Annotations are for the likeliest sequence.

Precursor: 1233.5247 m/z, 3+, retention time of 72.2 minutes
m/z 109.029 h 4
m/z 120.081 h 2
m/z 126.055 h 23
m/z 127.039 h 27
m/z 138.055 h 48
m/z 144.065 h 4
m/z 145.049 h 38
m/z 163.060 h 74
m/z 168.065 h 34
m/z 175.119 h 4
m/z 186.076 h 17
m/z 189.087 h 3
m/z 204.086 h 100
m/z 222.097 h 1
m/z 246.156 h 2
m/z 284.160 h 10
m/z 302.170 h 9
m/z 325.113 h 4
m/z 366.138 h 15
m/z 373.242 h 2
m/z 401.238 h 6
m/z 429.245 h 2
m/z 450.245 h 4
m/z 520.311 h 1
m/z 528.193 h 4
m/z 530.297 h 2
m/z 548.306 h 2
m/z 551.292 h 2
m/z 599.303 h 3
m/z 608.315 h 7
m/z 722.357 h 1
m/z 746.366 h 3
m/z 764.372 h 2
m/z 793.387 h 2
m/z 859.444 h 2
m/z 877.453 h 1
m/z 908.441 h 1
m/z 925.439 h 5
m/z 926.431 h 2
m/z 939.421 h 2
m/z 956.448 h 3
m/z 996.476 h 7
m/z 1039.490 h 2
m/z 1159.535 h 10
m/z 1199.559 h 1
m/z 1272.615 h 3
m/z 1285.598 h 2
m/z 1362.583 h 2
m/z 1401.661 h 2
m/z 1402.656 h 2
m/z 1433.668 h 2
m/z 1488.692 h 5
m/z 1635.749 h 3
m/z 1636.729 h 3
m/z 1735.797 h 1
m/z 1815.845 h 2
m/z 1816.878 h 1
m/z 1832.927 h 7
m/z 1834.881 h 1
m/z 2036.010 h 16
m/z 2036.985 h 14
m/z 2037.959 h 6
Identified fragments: [(175.119, "y1"), (246.156, "y2"), (450.245, "y4"), (551.292, "y5"), (608.315, "y6"), (722.357, "y7"), (793.387, "y8"), (956.448, "y9"), (1285.598, "y12"), (189.087, "b2"), (302.170, "b3"), (401.238, "b4"), (548.306, "b5"), (764.372, "b7"), (877.453, "b8"), (939.421, "y9-NH3"), (284.160, "b3-H2O"), (530.297, "b5-H2O"), (746.366, "b7-H2O"), (859.444, "b8-H2O"), (373.242, "a4"), (520.311, "a5"), (138.055, "ox HexNAc fragment"), (144.065, "ox HexNAc fragment"), (168.065, "ox HexNAc-2H2O"), (186.076, "ox HexNAc-H2O"), (204.086, "ox HexNAc"), (366.138, "ox HexHexNAc"), (528.193, "ox Hex2HexNAc"), (1832.927, "Y0"), (2036.010, "Y1"), (120.081, "immonium F")]
Best candidate: TSIVFSEIYAN(HexNAc2Hex9)GTFGAR picked at isotope +1, 0.90
Calculated monoisotopic mass: 3696.5446 Da
Residues whose order the peaks leave open: T1-S2, S6-E7, F14-G15

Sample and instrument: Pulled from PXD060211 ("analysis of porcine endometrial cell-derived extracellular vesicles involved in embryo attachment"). Sampled organism(s): Sus scrofa domesticus. Sample conditions: strain: primary endometrial cells; material: extracellular vesicles from cell culture medium; medium: DMEM without fetal bovine serum. The enzyme used for digestion was trypsin. Spectra were acquired on Q Exactive.